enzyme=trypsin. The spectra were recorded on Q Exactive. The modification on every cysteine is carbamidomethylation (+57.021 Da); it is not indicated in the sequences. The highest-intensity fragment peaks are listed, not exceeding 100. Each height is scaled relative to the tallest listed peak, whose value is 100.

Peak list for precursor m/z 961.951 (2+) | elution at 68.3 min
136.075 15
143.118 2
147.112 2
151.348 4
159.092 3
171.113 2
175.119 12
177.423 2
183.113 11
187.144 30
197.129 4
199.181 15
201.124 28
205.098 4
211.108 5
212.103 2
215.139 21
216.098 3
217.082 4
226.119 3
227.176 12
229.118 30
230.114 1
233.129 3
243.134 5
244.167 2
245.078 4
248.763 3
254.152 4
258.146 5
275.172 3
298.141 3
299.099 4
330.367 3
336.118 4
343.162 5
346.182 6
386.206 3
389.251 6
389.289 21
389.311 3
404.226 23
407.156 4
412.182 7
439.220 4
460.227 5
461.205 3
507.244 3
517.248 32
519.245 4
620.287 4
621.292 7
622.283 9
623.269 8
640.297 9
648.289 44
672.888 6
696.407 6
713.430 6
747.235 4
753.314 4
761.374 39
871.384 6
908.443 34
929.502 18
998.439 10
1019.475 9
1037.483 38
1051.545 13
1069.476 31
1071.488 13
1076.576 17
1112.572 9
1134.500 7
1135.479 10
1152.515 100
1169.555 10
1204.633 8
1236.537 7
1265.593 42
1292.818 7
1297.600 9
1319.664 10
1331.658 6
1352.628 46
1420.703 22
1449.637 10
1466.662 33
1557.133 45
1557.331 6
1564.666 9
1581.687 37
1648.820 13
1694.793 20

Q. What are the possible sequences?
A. EVIDNSIDEFIMGNGNR
Assignment confidence: 99%

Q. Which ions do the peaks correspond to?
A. y1 = 175.119 | a2 = 201.124 | b2-H2O = 211.108 | int. DE-CO = 217.082 | b2 = 229.118 | int. DE = 245.078 | int. IDN = 343.162 | y3 = 346.182 | b4-H2O = 439.220 | y4 = 460.227 | y5 = 517.248 | y9++ = 519.245 | b6-H2O = 640.297 | y6 = 648.289 | y7 = 761.374 | y8 = 908.443 | b9-NH3 = 998.439 | y9-H2O = 1019.475 | y9 = 1037.483 | y10-H2O = 1134.500 | y10-NH3 = 1135.479 | y10 = 1152.515 | y11 = 1265.593 | y12 = 1352.628 | y13-NH3 = 1449.637 | y13 = 1466.662 | y14-NH3 = 1564.666 | y14 = 1581.687 | y15 = 1694.793

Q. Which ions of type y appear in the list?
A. y1, y3, y4, y5, y6, y7, y8, y9, y10, y11, y12, y13, y14 and y15.

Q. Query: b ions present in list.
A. b2.

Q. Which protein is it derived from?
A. DNA topoisomerase (ATP-hydrolyzing) (FUT82_15200, A0AAE6IVP2, Treponema phagedenis), residues 48 to 64 (other genes whose proteins hold it: 2).